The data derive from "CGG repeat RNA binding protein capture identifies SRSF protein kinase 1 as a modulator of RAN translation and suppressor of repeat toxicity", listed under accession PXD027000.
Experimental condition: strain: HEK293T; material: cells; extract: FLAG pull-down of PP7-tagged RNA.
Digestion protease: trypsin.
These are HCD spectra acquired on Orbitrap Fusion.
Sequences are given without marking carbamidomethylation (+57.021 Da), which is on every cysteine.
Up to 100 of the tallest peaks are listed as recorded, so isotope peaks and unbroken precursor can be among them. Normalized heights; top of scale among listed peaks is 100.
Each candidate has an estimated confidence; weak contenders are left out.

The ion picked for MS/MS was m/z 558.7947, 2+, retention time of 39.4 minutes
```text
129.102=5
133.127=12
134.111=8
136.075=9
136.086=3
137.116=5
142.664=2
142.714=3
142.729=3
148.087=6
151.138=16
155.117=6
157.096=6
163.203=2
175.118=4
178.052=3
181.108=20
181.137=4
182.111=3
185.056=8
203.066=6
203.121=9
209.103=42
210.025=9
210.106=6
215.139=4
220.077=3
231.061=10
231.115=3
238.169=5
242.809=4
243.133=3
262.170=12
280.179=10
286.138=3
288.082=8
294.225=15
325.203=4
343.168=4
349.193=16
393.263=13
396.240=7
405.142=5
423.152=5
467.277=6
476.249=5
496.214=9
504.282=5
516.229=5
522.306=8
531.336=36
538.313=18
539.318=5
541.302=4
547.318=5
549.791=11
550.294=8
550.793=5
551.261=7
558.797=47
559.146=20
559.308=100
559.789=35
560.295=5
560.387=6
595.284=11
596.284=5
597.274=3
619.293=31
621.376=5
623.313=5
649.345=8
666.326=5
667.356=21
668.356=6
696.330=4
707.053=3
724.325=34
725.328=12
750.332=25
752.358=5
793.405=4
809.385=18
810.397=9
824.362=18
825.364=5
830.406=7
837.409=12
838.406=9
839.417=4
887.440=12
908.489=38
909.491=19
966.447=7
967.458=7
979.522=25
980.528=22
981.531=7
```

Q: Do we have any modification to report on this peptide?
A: Yes. Present: a SILAC label on K10.

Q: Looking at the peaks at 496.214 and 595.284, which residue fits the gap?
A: Taking the difference yields 99.070, in agreement with valine (V), residue mass 99.068.

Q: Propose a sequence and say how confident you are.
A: HAGTEVELEK[+4.0251]
Estimated confidence: 0.99
Could also be: none

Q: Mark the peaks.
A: parent^2 (558.80), b_2 (209.10), y_8 (908.49), b_7 (724.33), y_9 (979.52), y_9 M+1 (980.53), a_2 (181.11), y_8 M+1 (909.49), y_1 (151.14), y_3 (393.26), b_8 (837.41), y_2-H2O (262.17), b_7 M+1 (725.33), y_1-H2O (133.13), b_6 (595.28), parent-H2O^2 (549.79), y_2 (280.18), b_5 (496.21), b_8 M+1 (838.41), y_1-NH3 (134.11), parent-H2O^2 M+1 (550.29), y_4 (522.31), b_9 M+1 (967.46), b_9 (966.45), y_9 M+2 (981.53), b_2 M+1 (210.11), b_6 M+1 (596.28), y_5 (621.38), parent-H2O^2 M+2 (550.79), a_7 (696.33), b_8 M+2 (839.42), a_2 M+1 (182.11)

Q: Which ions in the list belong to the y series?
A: y1, y2, y3, y4, y5, y8 and y9.